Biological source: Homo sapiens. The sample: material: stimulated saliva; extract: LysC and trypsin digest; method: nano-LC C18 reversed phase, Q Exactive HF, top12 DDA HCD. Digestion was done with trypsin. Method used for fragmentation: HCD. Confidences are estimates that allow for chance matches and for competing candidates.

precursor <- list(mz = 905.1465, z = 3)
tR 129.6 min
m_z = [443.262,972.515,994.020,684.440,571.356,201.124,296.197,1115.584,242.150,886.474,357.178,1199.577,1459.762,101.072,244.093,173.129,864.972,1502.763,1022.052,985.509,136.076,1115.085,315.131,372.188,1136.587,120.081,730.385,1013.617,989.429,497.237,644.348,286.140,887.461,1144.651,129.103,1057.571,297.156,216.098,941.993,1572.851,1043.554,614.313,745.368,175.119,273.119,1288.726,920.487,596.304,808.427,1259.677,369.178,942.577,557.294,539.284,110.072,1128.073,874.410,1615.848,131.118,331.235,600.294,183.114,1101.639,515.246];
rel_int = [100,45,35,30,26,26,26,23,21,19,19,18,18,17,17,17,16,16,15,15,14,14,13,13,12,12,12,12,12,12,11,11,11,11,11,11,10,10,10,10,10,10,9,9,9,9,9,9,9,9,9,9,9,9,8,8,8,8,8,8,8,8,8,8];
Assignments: 443.26 (y4+), 571.36 (y5+), 684.44 (y6+), 942.58 (y8+), 1013.62 (y9+), 1144.65 (y10+), 1259.68 (y11+), 1502.76 (y13+), 1615.85 (y14+), 808.43 (y14++), 886.47 (y16++), 994.02 (y18++), 1043.55 (y19++), 1136.59 (y21++), 201.12 (b2+), 557.29 (b5+), 129.10 (y1-H2O+), 941.99 (y17-NH3++), 985.51 (y18-NH3++), 1128.07 (y21-NH3++), 183.11 (b2-H2O+), 296.20 (b3-H2O+), 539.28 (b5-H2O+), 173.13 (a2+), 216.10 (internal SQ), 242.15 (internal LQ), 244.09 (internal QD), 273.12 (internal SQG), 286.14 (internal DAV), 297.16 (internal PAQ), 315.13 (internal QDA), 357.18 (internal LQD), 372.19 (internal VSQG), 101.07 (immonium Q)
Proposed sequence: LSLQDAVSQGVIDQDMATR[Deamidated]LKPAQK (confident)
PTMs: citrullination on R19
Formula: C115H197N33O40S
Monoisotopic mass: 2712.4116 Da
Precursor mass error: +2.2 ppm
Backbone bonds with an ion: 15 of 24
Precursor neutral mass: 2712.418 Da